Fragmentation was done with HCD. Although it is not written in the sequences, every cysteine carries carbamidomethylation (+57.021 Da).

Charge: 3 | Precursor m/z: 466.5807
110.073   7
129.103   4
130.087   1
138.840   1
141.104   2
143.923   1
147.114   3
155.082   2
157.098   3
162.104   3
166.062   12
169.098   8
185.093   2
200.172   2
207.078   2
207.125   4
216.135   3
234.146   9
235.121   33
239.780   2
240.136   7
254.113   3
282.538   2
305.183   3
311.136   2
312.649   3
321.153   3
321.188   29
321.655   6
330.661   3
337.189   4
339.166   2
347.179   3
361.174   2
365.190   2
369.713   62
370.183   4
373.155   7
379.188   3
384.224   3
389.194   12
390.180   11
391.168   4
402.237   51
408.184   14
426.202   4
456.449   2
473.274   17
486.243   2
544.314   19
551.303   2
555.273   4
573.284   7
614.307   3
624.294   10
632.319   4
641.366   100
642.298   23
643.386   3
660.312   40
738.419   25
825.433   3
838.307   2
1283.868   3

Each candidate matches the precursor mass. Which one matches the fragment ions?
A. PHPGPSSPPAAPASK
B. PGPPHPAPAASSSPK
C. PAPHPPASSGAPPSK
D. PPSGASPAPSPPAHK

Option A.

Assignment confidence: 0.99
Fragment ions:
imm H 110.073
y1-H2O 129.103
y1-NH3 130.087
internal PA-CO 141.104
y1 147.114
internal PG 155.082
internal PS-CO 157.098
internal PA 169.098
internal PS 185.093
a2 207.125
y2-H2O 216.135
y2 234.146
b2 235.121
internal PAA 240.136
y3 305.183
y7++ 321.188
b7-H2O++ 321.655
b7++ 330.661
internal PPAA 337.189
internal PGPS 339.166
y8++ 369.713
b8-H2O++ 370.183
b8++ 379.188
y4-H2O 384.224
b4 389.194
y4 402.237
internal PGPSS 426.202
y5 473.274
b5 486.243
y6 544.314
b6-H2O 555.273
b6 573.284
a7 632.319
y7 641.366
b7-H2O 642.298
b7 660.312
y8 738.419